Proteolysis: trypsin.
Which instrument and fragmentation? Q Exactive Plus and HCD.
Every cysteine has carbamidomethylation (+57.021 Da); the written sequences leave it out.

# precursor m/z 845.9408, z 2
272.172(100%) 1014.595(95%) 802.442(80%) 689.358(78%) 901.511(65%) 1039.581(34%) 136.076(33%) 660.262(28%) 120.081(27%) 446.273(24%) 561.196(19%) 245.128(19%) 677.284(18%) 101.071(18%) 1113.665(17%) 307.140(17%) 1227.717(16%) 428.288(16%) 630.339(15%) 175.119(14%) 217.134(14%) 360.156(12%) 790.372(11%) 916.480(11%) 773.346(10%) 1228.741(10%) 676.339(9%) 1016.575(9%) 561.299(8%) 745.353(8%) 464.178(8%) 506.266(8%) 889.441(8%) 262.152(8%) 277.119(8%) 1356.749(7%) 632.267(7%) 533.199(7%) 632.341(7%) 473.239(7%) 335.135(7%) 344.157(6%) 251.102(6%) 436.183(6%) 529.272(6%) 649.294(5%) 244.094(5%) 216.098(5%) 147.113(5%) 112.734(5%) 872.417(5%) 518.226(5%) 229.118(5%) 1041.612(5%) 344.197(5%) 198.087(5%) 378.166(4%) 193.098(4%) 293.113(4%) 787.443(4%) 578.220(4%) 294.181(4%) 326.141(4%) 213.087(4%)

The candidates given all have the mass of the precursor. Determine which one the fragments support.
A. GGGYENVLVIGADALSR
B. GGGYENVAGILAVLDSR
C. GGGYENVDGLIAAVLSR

GGGYENVLVIGADALSR, choice A. Number of matched b and y ions: 18 for A, 10 for B and 10 for C.

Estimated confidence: high
Ions assigned:
136.076 → Imm-Y
175.119 → y1
216.098 → internal EN-CO
244.094 → internal EN
262.152 → y2
293.113 → internal YE
307.140 → a4
335.135 → b4
436.183 → a5
446.273 → y4
464.178 → b5
561.196 → b6-NH3
561.299 → y5
578.220 → b6
632.341 → y6
649.294 → a7
660.262 → b7-NH3
677.284 → b7
689.358 → y7
773.346 → b8-NH3
790.372 → b8
802.442 → y8
872.417 → b9-NH3
889.441 → b9
901.511 → y9
1014.595 → y10
1113.665 → y11
1227.717 → y12
1356.749 → y13